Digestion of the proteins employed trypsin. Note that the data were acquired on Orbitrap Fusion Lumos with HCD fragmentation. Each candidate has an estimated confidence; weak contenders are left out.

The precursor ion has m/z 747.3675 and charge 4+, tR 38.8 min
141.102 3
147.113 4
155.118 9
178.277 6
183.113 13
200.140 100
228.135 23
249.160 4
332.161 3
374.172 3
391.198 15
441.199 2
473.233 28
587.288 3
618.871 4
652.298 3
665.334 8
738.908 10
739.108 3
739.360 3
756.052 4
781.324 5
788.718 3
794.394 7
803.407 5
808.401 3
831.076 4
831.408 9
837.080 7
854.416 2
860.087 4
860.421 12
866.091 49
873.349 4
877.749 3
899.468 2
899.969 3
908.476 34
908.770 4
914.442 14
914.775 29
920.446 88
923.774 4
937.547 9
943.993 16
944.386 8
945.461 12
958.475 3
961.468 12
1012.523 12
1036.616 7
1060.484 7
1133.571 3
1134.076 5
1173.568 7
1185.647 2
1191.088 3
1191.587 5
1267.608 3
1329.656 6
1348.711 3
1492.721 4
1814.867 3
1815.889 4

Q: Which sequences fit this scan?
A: NLYSQDNQHAPLLYGVLDHRMGTSEK
Confidence: 0.99
Alternative assignments: none close

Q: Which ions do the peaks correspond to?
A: y1 = 147.113, y6 = 652.298, y7 = 808.401, y8 = 945.461, y8++ = 473.233, y9 = 1060.484, y10 = 1173.568, y10++ = 587.288, y12 = 1329.656, y12++ = 665.334, y13 = 1492.721, y14++ = 803.407, y16++ = 908.476, y17++ = 943.993, y18++ = 1012.523, y20++ = 1133.571, y20+++ = 756.052, y21++ = 1191.088, y21+++ = 794.394, y22+++ = 837.080, y23+++ = 866.091, y24+++ = 920.446, b2 = 228.135, b3 = 391.198, y16-H2O++ = 899.468, y16-NH3++ = 899.969, b3-NH3 = 374.172, b13-NH3++ = 739.360, a2 = 200.140, y20++ isotope = 1134.076, y21++ isotope = 1191.587